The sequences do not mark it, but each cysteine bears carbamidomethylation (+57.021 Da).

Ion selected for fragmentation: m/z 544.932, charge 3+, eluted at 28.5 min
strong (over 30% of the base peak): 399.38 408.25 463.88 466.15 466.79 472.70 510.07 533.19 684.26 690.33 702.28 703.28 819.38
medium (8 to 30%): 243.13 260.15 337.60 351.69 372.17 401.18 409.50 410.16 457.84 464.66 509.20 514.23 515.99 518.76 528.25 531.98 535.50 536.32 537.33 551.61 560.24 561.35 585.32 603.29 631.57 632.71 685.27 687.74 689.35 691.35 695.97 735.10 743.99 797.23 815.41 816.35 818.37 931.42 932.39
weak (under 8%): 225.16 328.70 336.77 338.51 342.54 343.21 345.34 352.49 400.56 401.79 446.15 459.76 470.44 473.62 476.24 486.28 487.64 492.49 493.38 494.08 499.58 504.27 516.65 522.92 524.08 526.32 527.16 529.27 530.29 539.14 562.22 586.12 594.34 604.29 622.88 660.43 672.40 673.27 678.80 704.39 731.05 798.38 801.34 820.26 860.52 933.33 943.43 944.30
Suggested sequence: EIECAVLEENGEIK (prob. 99%)
Modified residues: only the fixed ones
Bond coverage: 10 of 13
From protein: D-alanine--D-alanine ligase (ddl, A0A6N2Z8H5)
Protein positions: 379-392
Neutral mass: 1631.774 Da
Residues the ladder does not order: E1-I2, G11-E12, I13-K14
Annotated peaks: 702.28 (b6); 466.15 (y8^2); 408.25 (b7^2); 472.70 (b8^2); 684.26 (b6-18); 703.28 (b6 M+1); 399.38 (b7-18^2); 463.88 (b8-18^2); 818.37 (y7); 689.35 (y6); 695.97 (y12^2); 560.24 (y5); 815.41 (b7); 528.25 (b9-18^2); 631.57 (y11^2); 410.16 (y7^2); 603.29 (b5); 372.17 (b3); 243.13 (b2); 514.23 (b4-18); 515.99 (y9^2); 931.42 (y8); 260.15 (y2); 685.27 (b6-18 M+1); 551.61 (y10^2); 816.35 (b7 M+1); 446.15 (y4); 604.29 (b5 M+1)

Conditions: The analysed material came from Eubacterium limosum. Recorded for this sample: strain: ATCC 8486; genome: CP019962.1; material: cells; treatment: gamma-butyrobetaine as growth substrate; dose: 50 mM; medium: defined anaerobic low salt medium. Cleavage enzyme: trypsin. Instrument: Orbitrap Fusion. Fragment m/z values are accurate only to about 0.5.